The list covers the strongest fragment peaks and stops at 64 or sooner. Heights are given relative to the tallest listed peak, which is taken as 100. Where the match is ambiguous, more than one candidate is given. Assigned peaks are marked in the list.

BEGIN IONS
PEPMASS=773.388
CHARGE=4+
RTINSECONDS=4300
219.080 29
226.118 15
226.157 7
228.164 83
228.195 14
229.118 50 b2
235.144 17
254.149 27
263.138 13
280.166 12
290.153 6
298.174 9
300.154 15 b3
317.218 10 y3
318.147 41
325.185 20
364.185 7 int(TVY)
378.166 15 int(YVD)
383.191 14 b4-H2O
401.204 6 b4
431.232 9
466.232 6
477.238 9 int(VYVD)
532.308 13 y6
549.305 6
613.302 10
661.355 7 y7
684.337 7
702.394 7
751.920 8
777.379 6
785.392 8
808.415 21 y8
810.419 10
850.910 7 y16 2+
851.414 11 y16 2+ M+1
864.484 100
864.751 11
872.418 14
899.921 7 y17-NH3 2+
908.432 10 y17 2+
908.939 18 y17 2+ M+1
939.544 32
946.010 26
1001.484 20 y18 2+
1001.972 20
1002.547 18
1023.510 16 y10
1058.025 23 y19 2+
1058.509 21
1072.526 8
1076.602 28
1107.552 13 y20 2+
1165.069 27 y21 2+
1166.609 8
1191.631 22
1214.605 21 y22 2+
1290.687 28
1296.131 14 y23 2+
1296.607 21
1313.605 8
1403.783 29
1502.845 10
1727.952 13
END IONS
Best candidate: DLATVYVDVLK(+58.01)DSGRDYVSQFEGSALGK - likely

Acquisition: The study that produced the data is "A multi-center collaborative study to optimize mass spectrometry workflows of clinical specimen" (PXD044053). This sample is of Homo sapiens origin. Proteins were cut into peptides with trypsin. Spectra were acquired by HCD fragmentation.